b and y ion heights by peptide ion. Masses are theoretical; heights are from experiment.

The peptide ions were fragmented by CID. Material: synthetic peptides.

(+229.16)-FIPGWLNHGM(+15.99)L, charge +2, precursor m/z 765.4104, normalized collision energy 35
279.137	17	y2+
336.159	17	y3+
377.239	305	b1+
473.218	135	y4+
490.323	626	b2+
577.295	34	y10++
587.261	186	y5+
597.835	440	b8++
626.345	762	b9++
644.397	85	b4+
700.345	999	y6+
830.476	203	b5+
886.424	34	y7+
943.445	322	y8+
1040.498	491	y9+
1057.603	525	b7+
1153.582	51	y10+
1194.662	102	b8+

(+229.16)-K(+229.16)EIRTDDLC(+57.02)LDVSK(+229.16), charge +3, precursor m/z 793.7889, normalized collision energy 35
358.739	20	b2++
376.276	90	y1+
415.281	10	b3++
463.308	110	y2+
493.332	40	b4++
543.855	20	b5++
562.376	380	y3+
587.428	60	b1+
589.818	40	y8++
601.369	539	b6++
658.882	999	b7++
677.403	80	y4+
697.855	30	y10++
715.424	80	b8++
716.471	320	b2+
829.555	30	b3+
832.448	480	y12++
851.982	60	b10++
896.969	10	y13++
909.495	869	b11++
950.518	70	y6+
959.029	100	b12++
985.656	10	b4+
1002.545	40	b13++
1063.602	390	y7+
1178.629	160	y8+
1201.730	20	b6+
1316.757	20	b7+
1394.703	10	y10+
1429.842	30	b8+

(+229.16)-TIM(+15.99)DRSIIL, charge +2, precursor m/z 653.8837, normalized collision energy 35
245.186	50	y2+
301.205	10	y5++
331.218	130	b1+
358.719	40	y6++
431.736	160	b5++
432.236	20	y7++
444.302	130	b2+
445.302	30	y4+
475.252	90	b6++
488.778	30	y8++
531.794	400	b7++
588.336	999	b8++
591.337	70	b3+
601.403	809	y5+
706.364	470	b4+
716.430	50	y6+
862.465	30	b5+
863.466	50	y7+
976.550	100	y8+
1062.582	70	b7+
1175.666	20	b8+

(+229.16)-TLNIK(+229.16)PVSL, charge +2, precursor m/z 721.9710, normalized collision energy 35
219.134	10	y2+
331.218	130	b1+
415.255	70	y4+
444.302	120	b2+
500.324	120	y7++
514.847	799	b5++
558.345	210	b3+
563.373	50	b6++
612.908	999	b7++
656.424	649	b8++
671.429	200	b4+
772.513	300	y5+
885.597	100	y6+
999.640	170	y7+
1028.687	240	b5+
1112.724	130	y8+

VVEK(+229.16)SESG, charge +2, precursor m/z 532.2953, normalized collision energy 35
163.071	30	y2+
199.144	110	b2+
292.114	40	y3+
328.187	50	b3+
343.226	60	b4++
368.706	40	y5++
379.146	130	y4+
386.742	130	b5++
433.227	370	y6++
451.263	739	b6++
482.761	180	y7++
494.779	999	b7++
685.445	230	b4+
736.404	110	y5+
772.477	120	b5+
865.446	260	y6+
901.519	220	b6+

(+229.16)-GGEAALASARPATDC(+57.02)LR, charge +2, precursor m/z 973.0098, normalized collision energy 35
448.234	509	y3+
473.256	100	b3+
494.753	20	y8++
544.293	50	b4+
557.314	20	b10++
563.261	30	y4+
615.330	80	b5+
664.308	20	y5+
691.883	20	b13++
701.367	30	y13++
728.414	100	b6+
735.345	20	y6+
736.886	250	y14++
749.397	210	b14++
799.451	80	b7+
801.407	30	y15++
829.412	30	b15++
829.918	10	y16++
832.398	230	y7+
885.954	110	b16++
886.483	120	b8+
957.520	160	b9+
1059.536	20	y9+
1113.621	180	b10+
1146.568	20	y10+
1217.606	20	y11+
1281.711	10	b12+
1330.690	30	y12+
1382.759	20	b13+
1401.727	20	y13+
1472.764	40	y14+
1497.786	999	b14+
1770.901	80	b16+

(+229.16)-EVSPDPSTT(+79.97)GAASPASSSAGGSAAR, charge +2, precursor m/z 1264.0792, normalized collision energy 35
359.213	20	b1+
458.281	40	b2+
518.268	10	y6+
545.313	90	b3+
589.305	10	y7+
642.366	10	b4+
676.337	10	y8+
757.393	999	b5+
763.369	10	y9+
850.401	30	y10+
854.446	20	b6+
885.886	20	y20++
921.438	20	y11+
941.478	20	b7+
1018.491	150	y12+
1035.442	20	y23++
1042.525	20	b8+
1084.976	10	y24++
1105.523	110	y13+
1176.560	90	y14+
1223.539	30	b9+
1247.597	50	y15+
1304.619	330	y16+
1351.598	40	b11+
1422.635	30	b12+
1509.667	10	b13+
1673.713	110	y19+
1770.765	400	y20+
1885.792	20	y21+
1982.845	20	y22+

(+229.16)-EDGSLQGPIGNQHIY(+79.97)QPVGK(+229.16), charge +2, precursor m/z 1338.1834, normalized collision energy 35
376.276	30	y1+
433.297	180	y2+
474.240	440	b2+
531.261	20	b3+
532.366	60	y3+
618.293	60	b4+
629.418	300	y4+
731.377	100	b5+
746.879	10	y10++
757.477	40	y5+
775.390	30	y11++
781.892	30	b13++
831.932	100	y12++
838.434	40	b14++
859.436	230	b6+
880.458	20	y13++
908.969	50	y14++
916.457	120	b7+
959.949	50	b15++
972.998	110	y15++
1000.507	340	y6+
1013.510	110	b8+
1023.978	90	b16++
1029.540	70	y16++
1072.504	60	b17++
1073.056	70	y17++
1101.567	509	y18++
1113.591	180	y7+
1122.038	60	b18++
1126.594	260	b9+
1150.549	80	b19++
1159.081	150	y19++
1183.616	250	b10+
1250.650	250	y8+
1297.659	999	b11+
1378.708	30	y9+
1425.717	120	b12+
1492.751	50	y10+
1549.773	160	y11+
1562.776	180	b13+
1662.857	100	y12+
1675.860	120	b14+
1759.909	70	y13+
1816.931	200	y14+
1918.890	110	b15+

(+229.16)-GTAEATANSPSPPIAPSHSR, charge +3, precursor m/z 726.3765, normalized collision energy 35
262.151	20	y2+
292.151	10	y5++
327.670	20	y6++
388.239	10	b2+
399.210	20	y3+
432.738	70	y8++
459.276	40	b3+
481.264	999	y9++
486.242	30	y4+
524.780	30	y10++
573.307	240	y11++
583.295	420	y5+
588.319	120	b4+
616.823	140	y12++
654.332	280	y6+
659.356	160	b5+
673.844	60	y13++
709.363	70	y14++
759.887	20	y15++
760.404	170	b6+
767.416	60	y7+
795.405	40	y16++
831.441	240	b7+
864.469	270	y8+
945.484	240	b8+
958.489	60	b18++
961.521	410	y9+
1002.005	50	b19++
1032.516	460	b9+
1048.553	120	y10+
1145.606	350	y11+
1216.601	280	b11+
1232.638	30	y12+
1346.681	10	y13+

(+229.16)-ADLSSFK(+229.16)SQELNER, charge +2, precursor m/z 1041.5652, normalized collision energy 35
301.207	10	b1+
416.234	220	b2+
418.204	10	y3+
529.318	50	b3+
531.289	120	y4+
604.358	20	b7++
616.350	60	b4+
616.843	20	y8++
660.331	30	y5+
690.378	20	y9++
703.382	50	b5+
711.903	30	b9++
733.894	50	y10++
776.425	80	b10++
777.410	60	y11++
788.390	40	y6+
832.967	70	b11++
833.952	999	y12++
850.451	20	b6+
875.422	150	y7+
889.988	130	b12++
891.465	90	y13++
954.509	180	b13++
1207.709	110	b7+
1232.680	90	y8+
1294.741	30	b8+
1379.748	70	y9+
1422.799	40	b9+
1466.780	80	y10+
1551.842	100	b10+
1553.812	90	y11+
1664.926	30	b11+
1666.896	150	y12+
1778.969	20	b12+
1781.923	40	y13+
1908.011	110	b13+

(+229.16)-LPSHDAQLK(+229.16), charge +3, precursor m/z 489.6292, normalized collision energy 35
343.254	70	b1+
344.731	20	y4++
376.276	400	y1+
390.216	999	b5++
402.245	30	y5++
425.735	569	b6++
440.307	40	b2+
470.774	20	y6++
489.360	90	y2+
527.339	160	b3+
546.306	120	b8++
562.817	30	y8++
617.418	220	y3+
664.398	70	b4+
688.456	170	y4+
779.425	20	b5+
803.482	80	y5+
850.462	20	b6+

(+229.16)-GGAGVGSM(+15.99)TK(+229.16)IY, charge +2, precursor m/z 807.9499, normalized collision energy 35
287.192	40	b1+
295.165	10	y2+
344.213	60	b2+
415.250	120	b3+
472.272	170	b4+
494.273	10	y6++
522.784	10	y7++
571.340	320	b5+
572.318	90	y8++
600.828	30	y9++
628.362	480	b6+
636.347	70	y10++
652.423	110	y3+
660.871	789	b10++
715.394	130	b7+
717.413	999	b11++
753.471	240	y4+
862.429	20	b8+
900.506	60	y5+
963.477	40	b9+
987.538	70	y6+
1044.560	180	y7+
1143.628	40	y8+
1200.650	90	y9+
1271.687	70	y10+
1328.708	20	y11+

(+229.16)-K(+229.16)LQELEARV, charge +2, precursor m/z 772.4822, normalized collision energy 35
274.187	10	y2+
345.224	639	y3+
358.701	20	y6++
474.267	50	y4+
479.272	150	y8++
535.852	100	b5++
587.351	629	y5+
600.374	360	b6++
635.892	300	b7++
700.512	190	b2+
713.943	919	b8++
716.394	80	y6+
828.571	130	b3+
844.452	70	y7+
957.536	679	y8+
1070.697	110	b5+
1199.740	999	b6+
1270.777	50	b7+